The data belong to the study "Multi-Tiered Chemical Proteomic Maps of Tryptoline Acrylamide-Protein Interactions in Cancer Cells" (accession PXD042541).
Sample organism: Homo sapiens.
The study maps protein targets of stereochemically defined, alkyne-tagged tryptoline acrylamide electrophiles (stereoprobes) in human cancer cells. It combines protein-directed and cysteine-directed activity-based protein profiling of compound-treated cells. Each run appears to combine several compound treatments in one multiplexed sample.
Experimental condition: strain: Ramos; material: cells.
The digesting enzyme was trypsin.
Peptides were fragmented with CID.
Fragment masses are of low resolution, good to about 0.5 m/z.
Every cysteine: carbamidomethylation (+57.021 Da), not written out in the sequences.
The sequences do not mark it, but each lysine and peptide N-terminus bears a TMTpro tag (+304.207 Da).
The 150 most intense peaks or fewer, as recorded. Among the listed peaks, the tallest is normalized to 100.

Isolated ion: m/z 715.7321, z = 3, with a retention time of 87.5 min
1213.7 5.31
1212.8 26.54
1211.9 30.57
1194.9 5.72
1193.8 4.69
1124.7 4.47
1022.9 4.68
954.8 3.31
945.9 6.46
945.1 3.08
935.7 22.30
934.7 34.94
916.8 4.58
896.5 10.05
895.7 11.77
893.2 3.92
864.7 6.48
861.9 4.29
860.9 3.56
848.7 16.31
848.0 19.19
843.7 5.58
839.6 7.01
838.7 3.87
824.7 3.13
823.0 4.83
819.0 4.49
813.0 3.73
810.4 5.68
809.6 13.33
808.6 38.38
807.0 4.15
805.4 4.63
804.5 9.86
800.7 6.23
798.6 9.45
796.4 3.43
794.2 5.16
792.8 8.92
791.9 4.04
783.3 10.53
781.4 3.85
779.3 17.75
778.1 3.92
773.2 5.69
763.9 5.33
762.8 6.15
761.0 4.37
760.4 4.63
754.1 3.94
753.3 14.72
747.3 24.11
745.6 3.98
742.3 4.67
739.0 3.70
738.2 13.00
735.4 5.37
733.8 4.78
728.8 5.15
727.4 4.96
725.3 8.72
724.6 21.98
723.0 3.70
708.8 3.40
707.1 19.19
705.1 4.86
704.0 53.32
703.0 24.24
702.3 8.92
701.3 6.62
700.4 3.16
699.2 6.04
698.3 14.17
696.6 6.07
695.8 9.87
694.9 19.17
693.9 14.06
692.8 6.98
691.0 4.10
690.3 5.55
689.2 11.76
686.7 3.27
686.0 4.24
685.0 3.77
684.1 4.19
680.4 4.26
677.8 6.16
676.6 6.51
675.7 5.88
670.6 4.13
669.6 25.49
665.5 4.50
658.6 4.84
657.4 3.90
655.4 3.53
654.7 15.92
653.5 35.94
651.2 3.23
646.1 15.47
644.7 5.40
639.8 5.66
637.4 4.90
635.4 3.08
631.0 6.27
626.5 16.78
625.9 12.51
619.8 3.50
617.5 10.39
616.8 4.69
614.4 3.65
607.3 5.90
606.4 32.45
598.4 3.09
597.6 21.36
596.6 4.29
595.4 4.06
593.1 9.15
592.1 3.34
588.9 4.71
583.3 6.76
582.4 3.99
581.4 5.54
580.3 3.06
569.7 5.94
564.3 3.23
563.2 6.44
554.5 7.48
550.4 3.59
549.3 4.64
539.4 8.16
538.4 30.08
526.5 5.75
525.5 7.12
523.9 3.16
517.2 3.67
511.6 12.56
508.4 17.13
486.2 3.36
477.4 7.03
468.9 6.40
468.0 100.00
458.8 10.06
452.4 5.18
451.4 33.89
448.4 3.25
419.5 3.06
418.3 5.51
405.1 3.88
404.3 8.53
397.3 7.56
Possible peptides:
1. IYNISGN(+0.98)GSPLADSK (fair, 70%)
2. IYN(+0.98)ISGNGSPLADSK (speculative, 15%)
Neutral mass: 2144.174 Da
Peak labels for the first candidate: [(418.3, "b1+"), (451.4, "y1+"), (452.4, "y1+ iso1"), (468.0, "y6++"), (511.6, "y7++"), (538.4, "y2+"), (539.4, "y2+ iso1"), (581.4, "b2+"), (597.6, "y9++ or b9-H2O++"), (606.4, "b9++"), (625.9, "y10++"), (646.1, "b10-H2O++"), (653.5, "y3+"), (654.7, "y3+ iso1"), (669.6, "y11++"), (724.6, "y4+"), (738.2, "b12-H2O++"), (747.3, "b12++"), (783.3, "y13++"), (804.5, "b13++"), (808.6, "b4+"), (809.6, "b4+ iso1"), (848.0, "b14++"), (895.7, "b5+"), (934.7, "y6+"), (935.7, "y6+ iso1"), (1124.7, "b8+")]